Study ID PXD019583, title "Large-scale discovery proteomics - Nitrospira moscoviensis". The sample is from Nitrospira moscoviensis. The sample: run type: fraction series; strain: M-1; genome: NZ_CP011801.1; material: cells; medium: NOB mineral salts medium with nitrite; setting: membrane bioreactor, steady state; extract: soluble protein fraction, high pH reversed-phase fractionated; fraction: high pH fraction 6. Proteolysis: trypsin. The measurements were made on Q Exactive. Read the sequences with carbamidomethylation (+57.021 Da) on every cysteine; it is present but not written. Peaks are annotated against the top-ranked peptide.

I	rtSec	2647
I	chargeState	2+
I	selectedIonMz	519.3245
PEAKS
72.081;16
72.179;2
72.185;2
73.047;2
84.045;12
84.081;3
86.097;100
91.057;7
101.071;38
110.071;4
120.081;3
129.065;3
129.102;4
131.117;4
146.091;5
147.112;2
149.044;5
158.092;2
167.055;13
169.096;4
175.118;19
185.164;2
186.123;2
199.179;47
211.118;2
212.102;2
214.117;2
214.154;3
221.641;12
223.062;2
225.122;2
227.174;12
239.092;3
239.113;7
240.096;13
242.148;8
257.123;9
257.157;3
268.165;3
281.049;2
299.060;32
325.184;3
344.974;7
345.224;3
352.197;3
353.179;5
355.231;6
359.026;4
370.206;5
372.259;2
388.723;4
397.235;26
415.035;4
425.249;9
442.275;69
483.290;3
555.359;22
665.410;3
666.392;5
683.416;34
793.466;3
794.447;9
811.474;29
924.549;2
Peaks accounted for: y1 at 175.12 | y3 at 345.22 | y4 at 442.28 | y4²⁺ at 221.64 | y5 at 555.36 | y6 at 683.42 | y7 at 811.47 | y8 at 924.55 | b2 at 227.17 | b3 at 355.23 | b4 at 483.29 | y1-NH3 at 158.09 | y2-NH3 at 257.16 | y4-NH3 at 425.25 | y6-NH3 at 666.39 | y7-NH3 at 794.45 | a2 at 199.18 | internal PA at 169.10 | internal LQ-CO at 214.15 | internal LQ at 242.15 | internal QQ at 257.12 | internal PAV at 268.17 | internal LQQ at 370.21 | V immonium at 72.08 | Q-NH3 immonium at 84.05 | L/I immonium at 86.10 | Q immonium at 101.07
Possible identities:
1) LLQQIPAVR (near certain)
Modified residues: none; Formula: C47H84N14O12; Error: -4.7 ppm; Bond coverage: 7 of 8; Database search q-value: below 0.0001; Protein: L-allo-threonine aldolase (ltaA, A0A0K2GAZ3); Residues: 265-273; Observed mass: 1036.634 Da